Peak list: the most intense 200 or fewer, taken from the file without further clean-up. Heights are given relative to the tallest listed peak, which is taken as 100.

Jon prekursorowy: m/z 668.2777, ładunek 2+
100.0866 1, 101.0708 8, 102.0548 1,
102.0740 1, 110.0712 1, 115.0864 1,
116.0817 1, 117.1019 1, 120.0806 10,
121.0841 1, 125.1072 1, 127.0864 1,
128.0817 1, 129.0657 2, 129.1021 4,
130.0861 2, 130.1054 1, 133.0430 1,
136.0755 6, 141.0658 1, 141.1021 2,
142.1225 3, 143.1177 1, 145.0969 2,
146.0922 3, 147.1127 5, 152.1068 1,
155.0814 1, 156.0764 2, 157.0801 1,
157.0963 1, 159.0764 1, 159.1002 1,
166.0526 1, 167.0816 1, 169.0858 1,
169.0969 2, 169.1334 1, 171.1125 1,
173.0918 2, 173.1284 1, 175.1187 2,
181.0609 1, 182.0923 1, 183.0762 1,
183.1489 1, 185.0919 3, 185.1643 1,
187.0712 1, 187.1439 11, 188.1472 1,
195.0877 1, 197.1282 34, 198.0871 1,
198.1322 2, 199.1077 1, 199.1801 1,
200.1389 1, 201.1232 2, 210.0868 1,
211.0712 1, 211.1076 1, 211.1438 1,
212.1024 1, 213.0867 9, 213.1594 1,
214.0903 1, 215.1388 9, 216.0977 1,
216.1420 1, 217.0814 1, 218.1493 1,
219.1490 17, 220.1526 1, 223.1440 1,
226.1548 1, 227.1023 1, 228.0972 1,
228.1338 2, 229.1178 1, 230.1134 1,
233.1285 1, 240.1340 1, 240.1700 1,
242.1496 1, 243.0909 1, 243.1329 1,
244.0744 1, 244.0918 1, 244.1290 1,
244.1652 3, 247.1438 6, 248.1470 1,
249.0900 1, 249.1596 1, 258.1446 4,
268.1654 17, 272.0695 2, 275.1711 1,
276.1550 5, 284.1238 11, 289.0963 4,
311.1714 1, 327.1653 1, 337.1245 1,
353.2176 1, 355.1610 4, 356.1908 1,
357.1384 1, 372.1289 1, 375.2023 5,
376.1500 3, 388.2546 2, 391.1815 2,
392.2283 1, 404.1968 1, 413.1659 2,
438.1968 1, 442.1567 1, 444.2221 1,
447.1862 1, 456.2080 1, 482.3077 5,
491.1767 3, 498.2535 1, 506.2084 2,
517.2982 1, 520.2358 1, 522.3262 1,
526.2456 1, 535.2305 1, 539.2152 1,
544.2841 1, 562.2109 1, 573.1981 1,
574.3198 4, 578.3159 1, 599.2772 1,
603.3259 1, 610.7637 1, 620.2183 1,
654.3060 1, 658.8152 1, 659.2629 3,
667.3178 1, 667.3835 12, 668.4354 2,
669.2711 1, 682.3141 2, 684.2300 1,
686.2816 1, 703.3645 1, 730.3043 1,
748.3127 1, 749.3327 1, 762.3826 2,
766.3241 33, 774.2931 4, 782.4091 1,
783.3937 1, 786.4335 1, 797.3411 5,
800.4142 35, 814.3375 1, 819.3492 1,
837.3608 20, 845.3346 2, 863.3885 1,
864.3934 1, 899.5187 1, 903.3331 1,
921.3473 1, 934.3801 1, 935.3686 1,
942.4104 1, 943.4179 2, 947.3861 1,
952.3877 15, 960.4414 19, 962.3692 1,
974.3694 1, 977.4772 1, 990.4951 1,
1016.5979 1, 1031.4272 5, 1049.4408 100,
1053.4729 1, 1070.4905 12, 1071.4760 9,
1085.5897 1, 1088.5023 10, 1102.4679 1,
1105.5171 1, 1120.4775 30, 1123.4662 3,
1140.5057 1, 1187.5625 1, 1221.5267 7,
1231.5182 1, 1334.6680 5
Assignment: DPYYDSEQYR (0.90)
Modified residues: none; Monoisotopic mass: 1334.5415 Da; Mass error: -0.5 ppm; Explained intensity: 7%; Backbone bonds with an ion: 6 of 9; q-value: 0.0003; Measured neutral mass: 1334.541 Da; Order not fixed by the main ion series: S6-Y9
Fragment matches:
175.1187 y1 +R
682.3141 y5
797.3411 y6 +D
1123.4662 y8 +YY
610.7637 y9^2+ +P
213.0867 b2 +DP
376.1500 b3 +Y
539.2152 b4 +Y
185.0919 a2
101.0708 imm(Q)
102.0548 imm(E)
136.0755 imm(Y)
102.0740 imm(Q) iso1
214.0903 b2 iso1

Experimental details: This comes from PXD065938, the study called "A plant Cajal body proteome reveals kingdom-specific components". organism=Nicotiana benthamiana. Digested with trypsin. Fragments with a clear isotope pattern were recalculated as singly charged ions.